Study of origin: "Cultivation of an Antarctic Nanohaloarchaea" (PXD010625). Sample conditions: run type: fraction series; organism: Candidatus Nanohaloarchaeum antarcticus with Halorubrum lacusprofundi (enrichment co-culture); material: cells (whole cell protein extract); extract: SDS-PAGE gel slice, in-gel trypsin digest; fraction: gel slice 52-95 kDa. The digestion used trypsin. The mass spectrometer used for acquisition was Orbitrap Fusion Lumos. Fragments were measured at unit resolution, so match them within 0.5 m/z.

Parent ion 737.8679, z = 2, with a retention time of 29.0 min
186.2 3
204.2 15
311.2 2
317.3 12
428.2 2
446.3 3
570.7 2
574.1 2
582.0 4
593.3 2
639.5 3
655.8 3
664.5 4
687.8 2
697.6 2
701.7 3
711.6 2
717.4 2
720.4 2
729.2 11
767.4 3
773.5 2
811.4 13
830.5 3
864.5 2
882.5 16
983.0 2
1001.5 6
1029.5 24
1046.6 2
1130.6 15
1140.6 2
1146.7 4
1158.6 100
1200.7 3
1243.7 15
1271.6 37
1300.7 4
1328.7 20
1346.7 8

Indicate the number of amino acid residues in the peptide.
Residue count: 14.

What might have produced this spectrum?
* (+42.01)-GTQGPRGDAFEIGK (confidence 99%)

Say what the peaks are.
186.2 is y2-H2O; 204.2 is y2; 311.2 is b3-H2O; 317.3 is y3; 428.2 is y4-H2O; 446.3 is y4; 574.1 is y11(2+); 593.3 is y5; 639.5 is b6; 664.5 is y6; 729.2 is prec-H2O(2+); 811.4 is b8; 864.5 is b9-H2O; 882.5 is b9; 1001.5 is a10; 1029.5 is b10; 1130.6 is a11; 1140.6 is b11-H2O; 1146.7 is y11; 1158.6 is b11; 1243.7 is a12; 1271.6 is b12; 1300.7 is a13; 1328.7 is b13

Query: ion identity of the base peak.
m/z 1158.6 = b11; the first 11 residues (GTQGPRGDAFE), charge 1+.

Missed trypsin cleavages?
1 in total, after R6.